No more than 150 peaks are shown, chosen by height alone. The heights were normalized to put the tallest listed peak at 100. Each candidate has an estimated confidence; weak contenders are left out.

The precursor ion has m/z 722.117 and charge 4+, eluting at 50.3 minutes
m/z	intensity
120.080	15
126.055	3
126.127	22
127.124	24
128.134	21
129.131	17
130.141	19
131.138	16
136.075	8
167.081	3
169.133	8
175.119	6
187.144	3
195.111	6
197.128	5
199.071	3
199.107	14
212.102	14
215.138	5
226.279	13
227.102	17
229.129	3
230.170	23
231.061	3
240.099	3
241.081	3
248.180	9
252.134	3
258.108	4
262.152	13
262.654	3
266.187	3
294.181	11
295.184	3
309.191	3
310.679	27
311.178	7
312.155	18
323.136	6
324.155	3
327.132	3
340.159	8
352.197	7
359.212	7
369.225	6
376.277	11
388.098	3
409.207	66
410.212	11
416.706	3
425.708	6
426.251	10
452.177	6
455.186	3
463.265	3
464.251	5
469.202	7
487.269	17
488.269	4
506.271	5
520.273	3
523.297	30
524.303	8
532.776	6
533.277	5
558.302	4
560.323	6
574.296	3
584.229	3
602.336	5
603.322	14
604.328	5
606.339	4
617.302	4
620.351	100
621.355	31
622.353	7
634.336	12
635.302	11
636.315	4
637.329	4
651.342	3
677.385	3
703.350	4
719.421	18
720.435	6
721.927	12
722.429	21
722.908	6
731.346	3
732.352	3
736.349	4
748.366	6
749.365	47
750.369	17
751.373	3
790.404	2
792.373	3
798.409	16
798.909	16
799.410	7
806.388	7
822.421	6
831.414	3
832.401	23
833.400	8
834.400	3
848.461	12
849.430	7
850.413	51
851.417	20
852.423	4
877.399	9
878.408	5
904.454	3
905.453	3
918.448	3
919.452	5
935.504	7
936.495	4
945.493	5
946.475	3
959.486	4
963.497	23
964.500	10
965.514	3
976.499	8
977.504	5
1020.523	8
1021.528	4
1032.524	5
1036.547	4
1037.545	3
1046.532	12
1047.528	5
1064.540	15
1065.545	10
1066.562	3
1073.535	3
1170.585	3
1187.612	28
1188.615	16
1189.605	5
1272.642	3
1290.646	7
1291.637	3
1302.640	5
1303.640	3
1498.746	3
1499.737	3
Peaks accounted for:
immonium F	120.080
tag reporter	126.127
tag reporter	127.124
tag reporter	128.134
tag reporter	129.131
tag reporter	130.141
tag reporter	131.138
internal PV-CO	169.133
y1	175.119
internal TL-CO	187.144
internal PP	195.111
internal PV	197.128
internal TP	199.107
internal PN	212.102
internal TL	215.138
internal PE	227.102
intact tag	230.170
internal QE-H2O	240.099
internal PPG	252.134
internal QE	258.108
y5(2+)	262.152
y5(2+)+i	262.654
internal PPV	294.181
internal PPV+i	295.184
y6(2+)	310.679
y6(2+)+i	311.178
internal PVD	312.155
internal PEP	324.155
internal PNQ	340.159
y3-NH3	352.197
b1	359.212
y3	369.225
internal PPVD	409.207
internal PPVD+i	410.212
internal DPNQ	455.186
internal PNQE	469.202
b2	487.269
b2+i	488.269
y5-NH3	506.271
internal PEPPV	520.273
y5	523.297
y5+i	524.303
y6-NH3	603.322
y6-NH3+i	604.328
a3	606.339
y6	620.351
y6+i	621.355
y6+2i	622.353
b3	634.336
internal PEPPVD	635.302
y7	719.421
b4	749.365
b4+i	750.369
b4+2i	751.373
y15(2+)	798.409
y15(2+)+i	798.909
y15(2+)+2i	799.410
a5	822.421
b5-H2O	832.401
b5-H2O+i	833.400
b5-H2O+2i	834.400
y8	848.461
b5	850.413
b5+i	851.417
b5+2i	852.423
a6	935.504
b6-H2O	945.493
b6-NH3	946.475
y9-NH3	959.486
b6	963.497
b6+i	964.500
a7	1036.547
a7+i	1037.545
b7-H2O	1046.532
b7-H2O+i	1047.528
b7	1064.540
b7+i	1065.545
y10-NH3	1073.535
y11-NH3	1170.585
y11	1187.612
y11+i	1188.615
b9	1290.646
y12	1302.640
y12+i	1303.640
Peptide candidates:
- [TMT6plex]-EQFDTLTPEPPVDPNQEVPPGPPR - high
Modified residues: a TMT 6/10/11-plex tag on the N-terminus
Elemental formula: C126[13C]4H198N31[15N]O42
Intensity explained: 77%
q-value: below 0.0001
Order taken from the database: P8-E9, P10-V12, P14-Q16, P20-G21

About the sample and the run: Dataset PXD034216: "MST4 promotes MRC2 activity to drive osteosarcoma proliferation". The origin of the sample is Homo sapiens. Recorded for this sample: strain: SaOS-2; material: osteosarcoma cells; tmt mix: MST4 overexpression and empty vector control, three replicates each. Proteolysis: trypsin. The measurements used Orbitrap Fusion as the mass spectrometer and HCD for fragmentation.